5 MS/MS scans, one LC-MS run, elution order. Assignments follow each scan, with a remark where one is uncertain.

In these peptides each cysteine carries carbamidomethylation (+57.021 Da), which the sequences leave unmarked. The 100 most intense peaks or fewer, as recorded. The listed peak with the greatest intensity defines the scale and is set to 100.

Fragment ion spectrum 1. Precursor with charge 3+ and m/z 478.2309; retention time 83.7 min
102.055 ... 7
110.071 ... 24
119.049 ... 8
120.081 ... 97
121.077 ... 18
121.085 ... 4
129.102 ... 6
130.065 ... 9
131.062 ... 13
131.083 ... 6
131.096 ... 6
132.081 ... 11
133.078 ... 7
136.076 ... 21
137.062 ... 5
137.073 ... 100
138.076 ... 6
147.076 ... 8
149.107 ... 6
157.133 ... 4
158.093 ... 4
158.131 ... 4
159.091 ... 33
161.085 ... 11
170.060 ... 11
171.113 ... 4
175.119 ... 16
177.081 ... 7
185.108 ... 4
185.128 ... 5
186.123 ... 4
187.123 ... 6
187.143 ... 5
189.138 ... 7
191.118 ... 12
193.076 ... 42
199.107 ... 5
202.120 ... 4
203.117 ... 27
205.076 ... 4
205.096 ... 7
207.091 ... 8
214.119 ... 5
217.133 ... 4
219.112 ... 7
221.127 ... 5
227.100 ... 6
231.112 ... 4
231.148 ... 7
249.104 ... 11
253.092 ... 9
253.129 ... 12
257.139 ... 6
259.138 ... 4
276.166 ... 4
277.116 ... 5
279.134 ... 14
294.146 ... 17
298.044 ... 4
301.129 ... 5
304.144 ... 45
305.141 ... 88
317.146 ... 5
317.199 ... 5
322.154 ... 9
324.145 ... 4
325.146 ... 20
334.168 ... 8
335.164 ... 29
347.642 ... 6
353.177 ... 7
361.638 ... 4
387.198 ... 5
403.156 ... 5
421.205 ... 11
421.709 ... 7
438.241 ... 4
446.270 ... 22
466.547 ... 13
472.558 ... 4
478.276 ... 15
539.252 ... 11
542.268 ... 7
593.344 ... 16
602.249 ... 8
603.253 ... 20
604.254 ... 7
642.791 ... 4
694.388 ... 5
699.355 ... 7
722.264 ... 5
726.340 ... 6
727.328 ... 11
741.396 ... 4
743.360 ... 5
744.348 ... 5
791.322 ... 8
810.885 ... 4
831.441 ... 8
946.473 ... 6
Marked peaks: 110.071 [immonium H], 120.081 [immonium F], 121.085 [immonium F iso1], 136.076 [immonium Y], 158.093 [y1-NH3], 159.091 [immonium W], 175.119 [y1], 186.123 [y3-H2O++], 259.138 [y2-NH3], 276.166 [y2], 322.154 [a2], 446.270 [y4], 472.558 [precursor-NH3+++], 542.268 [y9++], 593.344 [y5], 694.388 [y6], 831.441 [y7], 946.473 [y8]
First choice: WYHDHTFGITR
Confidence: 99%
Formula: C67H89N19O17 | Precursor mass error: +1.7 ppm | Organism: Physcomitrium patens

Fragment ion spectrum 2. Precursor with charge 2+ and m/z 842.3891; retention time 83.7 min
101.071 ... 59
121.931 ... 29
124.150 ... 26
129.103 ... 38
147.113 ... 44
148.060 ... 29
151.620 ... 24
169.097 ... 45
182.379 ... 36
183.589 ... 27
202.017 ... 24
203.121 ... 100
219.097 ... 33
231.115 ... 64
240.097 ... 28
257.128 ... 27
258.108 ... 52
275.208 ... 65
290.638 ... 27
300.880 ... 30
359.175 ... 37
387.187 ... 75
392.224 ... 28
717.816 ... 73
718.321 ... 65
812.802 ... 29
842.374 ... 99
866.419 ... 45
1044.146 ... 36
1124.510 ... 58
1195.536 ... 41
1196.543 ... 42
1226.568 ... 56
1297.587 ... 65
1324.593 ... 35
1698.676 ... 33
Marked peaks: 101.071 [immonium Q], 129.103 [y1-H2O], 147.113 [y1], 203.121 [a2], 231.115 [b2], 275.208 [y2], 359.175 [b3], 717.816 [y12-H2O++], 718.321 [y12-H2O++ iso1], 866.419 [y7], 1124.510 [y9], 1195.536 [y10], 1196.543 [y10 iso1], 1324.593 [y11]
First choice: MVQEAEEFAEEDKK with an M+1 precursor
Confidence: 99%
Formula: C71H111N17O28S | Organism: Physcomitrium patens

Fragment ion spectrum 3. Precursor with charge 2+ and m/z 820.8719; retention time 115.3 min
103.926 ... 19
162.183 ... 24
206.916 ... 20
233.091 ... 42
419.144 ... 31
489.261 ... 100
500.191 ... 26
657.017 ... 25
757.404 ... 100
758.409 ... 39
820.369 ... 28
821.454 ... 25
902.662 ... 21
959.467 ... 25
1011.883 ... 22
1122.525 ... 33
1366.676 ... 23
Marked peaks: 419.144 [b4], 500.191 [b5-H2O], 757.404 [y7], 758.409 [y7 iso1], 820.369 [precursor++], 959.467 [y9], 1122.525 [y10]
First choice: SSEDVYSDPGSPMLR with an M+1 precursor
Confidence: 90%
Formula: C68H106N18O27S | Organism: Physcomitrium patens

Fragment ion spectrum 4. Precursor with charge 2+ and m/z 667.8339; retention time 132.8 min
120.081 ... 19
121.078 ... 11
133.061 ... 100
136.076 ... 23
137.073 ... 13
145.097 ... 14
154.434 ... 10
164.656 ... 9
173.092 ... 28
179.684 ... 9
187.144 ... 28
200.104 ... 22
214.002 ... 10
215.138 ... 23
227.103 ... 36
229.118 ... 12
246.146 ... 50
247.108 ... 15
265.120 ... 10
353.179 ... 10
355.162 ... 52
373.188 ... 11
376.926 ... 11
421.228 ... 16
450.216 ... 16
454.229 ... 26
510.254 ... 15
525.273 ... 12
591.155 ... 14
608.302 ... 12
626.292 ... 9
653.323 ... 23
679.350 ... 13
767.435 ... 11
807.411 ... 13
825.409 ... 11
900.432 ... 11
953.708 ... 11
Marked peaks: 133.061 [y1], 136.076 [immonium Y], 145.097 [a2], 173.092 [b2], 229.118 [y2-NH3], 246.146 [y2], 355.162 [internal PEQ], 454.229 [internal PEQV], 510.254 [y4], 608.302 [b6-H2O], 653.323 [internal PEQVAQ], 825.409 [b8]
First choice: ATPEQVAQYTLN
Confidence: 80%

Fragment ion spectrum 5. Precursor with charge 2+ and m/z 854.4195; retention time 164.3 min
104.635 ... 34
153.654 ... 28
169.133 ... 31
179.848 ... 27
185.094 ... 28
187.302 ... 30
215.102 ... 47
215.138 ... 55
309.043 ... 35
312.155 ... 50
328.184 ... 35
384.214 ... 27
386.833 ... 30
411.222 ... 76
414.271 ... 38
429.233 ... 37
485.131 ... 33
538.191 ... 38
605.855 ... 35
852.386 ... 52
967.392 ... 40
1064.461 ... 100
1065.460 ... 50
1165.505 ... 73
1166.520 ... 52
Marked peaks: 215.102 [b2], 215.138 [internal LT], 328.184 [b3], 411.222 [b4-H2O], 429.233 [b4], 852.386 [y6], 1064.461 [y8], 1065.460 [y8 iso1], 1165.505 [y9]
First choice: VDLTITPDFQWDEK with an M+1 precursor
Confidence: 90%
Formula: C78H115N17O26 | Organism: Physcomitrium patens

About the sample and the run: Sample origin: Physcomitrium patens. Experimental condition: material: protonema; treatment: high light; time: 1 h; mixed genotypes: wild type background (plastid roGFP2 sensor line) and gr1 knockout. Enzyme used for proteolysis: trypsin. Run on Q Exactive, fragmented with HCD.